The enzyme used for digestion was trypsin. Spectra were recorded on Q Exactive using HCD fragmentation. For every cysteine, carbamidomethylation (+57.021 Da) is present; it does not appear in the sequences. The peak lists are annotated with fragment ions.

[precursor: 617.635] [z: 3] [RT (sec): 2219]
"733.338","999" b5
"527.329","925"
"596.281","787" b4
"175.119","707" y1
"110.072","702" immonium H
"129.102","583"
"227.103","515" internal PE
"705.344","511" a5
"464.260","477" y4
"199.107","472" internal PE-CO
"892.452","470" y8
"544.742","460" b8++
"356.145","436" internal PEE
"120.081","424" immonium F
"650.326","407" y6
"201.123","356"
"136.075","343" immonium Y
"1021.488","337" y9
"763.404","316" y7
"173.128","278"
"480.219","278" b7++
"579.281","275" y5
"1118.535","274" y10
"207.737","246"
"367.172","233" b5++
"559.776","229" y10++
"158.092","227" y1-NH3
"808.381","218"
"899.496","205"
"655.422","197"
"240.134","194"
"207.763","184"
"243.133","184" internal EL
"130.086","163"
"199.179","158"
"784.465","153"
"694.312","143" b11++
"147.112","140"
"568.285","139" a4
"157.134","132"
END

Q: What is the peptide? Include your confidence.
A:
1. RFYEHPEELADAFAR	99%

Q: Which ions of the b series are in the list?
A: b4, b5, b7, b8 and b11.

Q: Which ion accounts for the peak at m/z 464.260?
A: Peak m/z 464.260 -> y4: the last 4 residues (AFAR), charge 1+.